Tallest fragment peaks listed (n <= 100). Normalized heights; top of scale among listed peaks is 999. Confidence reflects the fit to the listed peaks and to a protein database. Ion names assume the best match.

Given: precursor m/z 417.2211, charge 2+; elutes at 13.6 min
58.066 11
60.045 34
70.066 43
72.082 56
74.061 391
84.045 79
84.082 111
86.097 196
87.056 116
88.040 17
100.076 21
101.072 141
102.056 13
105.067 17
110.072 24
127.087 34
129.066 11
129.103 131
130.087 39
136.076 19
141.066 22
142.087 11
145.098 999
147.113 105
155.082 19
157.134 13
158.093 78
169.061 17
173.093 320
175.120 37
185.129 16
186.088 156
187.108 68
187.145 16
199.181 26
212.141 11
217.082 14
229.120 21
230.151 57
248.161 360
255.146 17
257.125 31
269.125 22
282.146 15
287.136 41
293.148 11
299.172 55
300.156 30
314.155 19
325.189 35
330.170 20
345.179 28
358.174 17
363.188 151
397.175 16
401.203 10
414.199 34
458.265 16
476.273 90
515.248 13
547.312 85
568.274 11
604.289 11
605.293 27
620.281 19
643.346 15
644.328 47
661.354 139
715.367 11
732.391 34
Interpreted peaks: a1 = 74.06; immonium K-NH3 = 84.08; immonium L/I = 86.10; immonium N = 87.06; immonium D = 88.04; y1-H2O = 129.10; y1-NH3 = 130.09; a2 = 145.10; y1 = 147.11; b2-H2O = 155.08; int(AL-CO) = 157.13; int(AN-CO) = 158.09; b2 = 173.09; int(AL) = 185.13; int(AN) = 186.09; int(DT) = 217.08; int(LD) = 229.12; y2-H2O = 230.15; y2 = 248.16; int(ANA) = 257.13; b3-H2O = 269.13; b3 = 287.14; int(NAL) = 299.17; int(ALD) = 300.16; int(LDT) = 330.17; y3-H2O = 345.18; b4 = 358.17; y3 = 363.19; int(ALDT) = 401.20; int(NALD) = 414.20; y4-H2O = 458.27; y4 = 476.27; y5 = 547.31; b6-H2O = 568.27; y6-H2O = 643.35; y6-NH3 = 644.33; y6 = 661.35; y7-NH3 = 715.37; y7 = 732.39
Top candidate: TANALDTK, probability 99%
Mods: none
Molecular formula: C34H60N10O14
Theoretical neutral mass: 832.4290 Da
Mass error: -1.7 ppm
Share of listed intensity explained: 82%
Bonds covered: 7 of 7
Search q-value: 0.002
Neutral mass: 832.428 Da
Peptide ends: one end was not made by the enzyme

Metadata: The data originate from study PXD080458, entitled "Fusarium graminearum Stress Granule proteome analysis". Species: Fusarium graminearum. Sample conditions: extract: stress granule-enriched fraction. Proteins were proteolysed with trypsin. These spectra were measured on Q Exactive.